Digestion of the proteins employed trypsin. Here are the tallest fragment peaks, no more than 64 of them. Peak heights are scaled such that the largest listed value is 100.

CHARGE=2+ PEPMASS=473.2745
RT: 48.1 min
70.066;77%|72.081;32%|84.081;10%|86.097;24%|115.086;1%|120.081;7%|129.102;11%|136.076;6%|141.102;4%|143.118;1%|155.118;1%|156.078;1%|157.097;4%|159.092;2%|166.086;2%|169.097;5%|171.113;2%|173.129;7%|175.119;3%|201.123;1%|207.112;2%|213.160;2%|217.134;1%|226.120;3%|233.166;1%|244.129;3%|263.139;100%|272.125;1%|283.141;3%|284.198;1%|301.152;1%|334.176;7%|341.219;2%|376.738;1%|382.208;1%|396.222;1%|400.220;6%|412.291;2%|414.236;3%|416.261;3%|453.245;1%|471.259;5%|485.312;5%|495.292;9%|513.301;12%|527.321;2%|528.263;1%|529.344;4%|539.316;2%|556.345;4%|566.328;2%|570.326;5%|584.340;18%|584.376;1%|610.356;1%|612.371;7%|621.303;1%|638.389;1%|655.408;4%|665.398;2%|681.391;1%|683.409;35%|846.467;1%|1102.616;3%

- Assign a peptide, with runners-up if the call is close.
  VGDKIVAPF (confident)

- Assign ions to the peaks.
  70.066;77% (immonium P)|72.081;32% (immonium V)|84.081;10% (immonium K-NH3)|86.097;24% (immonium L/I)|115.086;1% (n/a)|120.081;7% (immonium F)|129.102;11% (a2)|136.076;6% (n/a)|141.102;4% (AP-CO internal)|143.118;1% (VA-CO internal)|155.118;1% (n/a)|156.078;1% (n/a)|157.097;4% (b2)|159.092;2% (n/a)|166.086;2% (y1)|169.097;5% (AP internal)|171.113;2% (VA internal)|173.129;7% (n/a)|175.119;3% (n/a)|201.123;1% (n/a)|207.112;2% (n/a)|213.160;2% (IV internal)|217.134;1% (n/a)|226.120;3% (n/a)|233.166;1% (n/a)|244.129;3% (a3)|263.139;100% (y2)|272.125;1% (b3)|283.141;3% (n/a)|284.198;1% (IVA internal)|301.152;1% (GDK internal)|334.176;7% (y3)|341.219;2% (n/a)|376.738;1% (n/a)|382.208;1% (b4-H2O)|396.222;1% (n/a)|400.220;6% (b4)|412.291;2% (KIVA internal)|414.236;3% (GDKI internal)|416.261;3% (n/a)|453.245;1% (n/a)|471.259;5% (n/a)|485.312;5% (n/a)|495.292;9% (b5-H2O)|513.301;12% (b5)|527.321;2% (n/a)|528.263;1% (n/a)|529.344;4% (n/a)|539.316;2% (n/a)|556.345;4% (n/a)|566.328;2% (n/a)|570.326;5% (n/a)|584.340;18% (n/a)|584.376;1% (a6)|610.356;1% (n/a)|612.371;7% (b6)|621.303;1% (n/a)|638.389;1% (n/a)|655.408;4% (n/a)|665.398;2% (b7-H2O)|681.391;1% (n/a)|683.409;35% (b7)|846.467;1% (y8)|1102.616;3% (n/a)

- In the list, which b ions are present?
  b2, b3, b4, b5, b6 and b7.

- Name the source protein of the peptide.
  S-(Hydroxymethyl)glutathione dehydrogenase (SMACR_00118, A0A8S8ZQR7), residues 93 to 101.

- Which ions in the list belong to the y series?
  y1, y2, y3 and y8.